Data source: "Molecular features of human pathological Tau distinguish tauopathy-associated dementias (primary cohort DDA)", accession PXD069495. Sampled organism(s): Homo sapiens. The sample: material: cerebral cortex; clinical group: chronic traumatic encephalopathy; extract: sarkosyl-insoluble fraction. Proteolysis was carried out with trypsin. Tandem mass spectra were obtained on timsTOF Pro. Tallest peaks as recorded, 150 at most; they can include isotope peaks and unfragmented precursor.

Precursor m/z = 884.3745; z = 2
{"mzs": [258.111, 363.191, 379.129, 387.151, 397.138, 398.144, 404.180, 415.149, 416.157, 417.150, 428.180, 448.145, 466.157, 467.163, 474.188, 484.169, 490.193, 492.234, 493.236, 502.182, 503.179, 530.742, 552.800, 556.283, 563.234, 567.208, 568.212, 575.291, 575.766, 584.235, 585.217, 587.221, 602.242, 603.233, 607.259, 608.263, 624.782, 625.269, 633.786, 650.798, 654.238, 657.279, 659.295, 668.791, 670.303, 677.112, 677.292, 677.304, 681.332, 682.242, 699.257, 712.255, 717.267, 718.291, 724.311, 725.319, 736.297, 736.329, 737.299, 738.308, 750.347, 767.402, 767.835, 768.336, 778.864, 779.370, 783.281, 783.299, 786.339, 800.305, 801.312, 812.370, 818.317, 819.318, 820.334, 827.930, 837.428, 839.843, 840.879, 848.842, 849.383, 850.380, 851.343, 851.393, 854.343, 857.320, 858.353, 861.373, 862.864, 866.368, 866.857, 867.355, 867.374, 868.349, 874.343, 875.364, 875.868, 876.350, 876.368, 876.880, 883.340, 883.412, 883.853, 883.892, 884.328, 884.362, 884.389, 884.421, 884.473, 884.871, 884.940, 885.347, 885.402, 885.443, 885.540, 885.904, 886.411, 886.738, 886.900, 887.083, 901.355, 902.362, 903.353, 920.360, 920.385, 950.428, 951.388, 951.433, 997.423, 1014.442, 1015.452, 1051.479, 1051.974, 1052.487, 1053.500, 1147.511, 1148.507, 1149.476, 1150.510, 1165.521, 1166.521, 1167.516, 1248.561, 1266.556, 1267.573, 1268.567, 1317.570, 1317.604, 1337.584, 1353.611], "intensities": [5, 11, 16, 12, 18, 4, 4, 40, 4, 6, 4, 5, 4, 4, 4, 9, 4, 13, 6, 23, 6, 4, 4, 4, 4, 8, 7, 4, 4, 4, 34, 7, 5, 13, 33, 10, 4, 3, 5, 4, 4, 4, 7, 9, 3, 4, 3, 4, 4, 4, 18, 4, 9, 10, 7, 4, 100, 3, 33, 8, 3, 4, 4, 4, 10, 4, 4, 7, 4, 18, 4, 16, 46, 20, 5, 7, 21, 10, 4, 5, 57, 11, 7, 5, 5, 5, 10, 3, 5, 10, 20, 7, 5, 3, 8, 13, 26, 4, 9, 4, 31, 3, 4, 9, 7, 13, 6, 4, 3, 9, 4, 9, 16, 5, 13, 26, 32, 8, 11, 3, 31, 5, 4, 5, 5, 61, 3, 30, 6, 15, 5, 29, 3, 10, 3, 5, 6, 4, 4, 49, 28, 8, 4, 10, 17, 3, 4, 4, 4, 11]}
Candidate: [Glu->pyro-Glu]-ESSESTNTTIEDEDTK (likely)
Ion assignments: [(363.191, "y3"), (492.234, "y4"), (607.259, "y5"), (736.297, "y6"), (849.383, "y7"), (950.428, "y8"), (1051.479, "y9"), (1165.521, "y10"), (1266.556, "y11"), (633.786, "y11^2"), (1353.611, "y12"), (677.304, "y12^2"), (415.149, "b4"), (502.182, "b5"), (603.233, "b6"), (717.267, "b7"), (818.317, "b8"), (718.291, "y6-H2O"), (1147.511, "y10-H2O"), (1148.507, "y10-NH3"), (1248.561, "y11-H2O"), (624.782, "y11-H2O^2"), (625.269, "y11-NH3^2"), (668.791, "y12-NH3^2"), (820.334, "y15-NH3^2"), (397.138, "b4-H2O"), (484.169, "b5-H2O"), (585.217, "b6-H2O"), (699.257, "b7-H2O"), (800.305, "b8-H2O"), (901.355, "b9-H2O"), (1014.442, "b10-H2O"), (258.111, "a3"), (387.151, "a4"), (875.364, "precursor-H2O^2"), (875.868, "precursor-NH3^2"), (404.180, "internal-STNT"), (398.144, "b4-H2O 13C"), (493.236, "y4 13C"), (608.263, "y5 13C"), (737.299, "y6 13C"), (738.308, "y6 13C2"), (801.312, "b8-H2O 13C"), (819.318, "b8 13C"), (850.380, "y7 13C"), (876.368, "precursor-NH3^2 13C"), (902.362, "b9-H2O 13C"), (951.433, "y8 13C"), (1015.452, "b10-H2O 13C"), (1052.487, "y9 13C"), (1166.521, "y10 13C"), (1167.516, "y10 13C2")]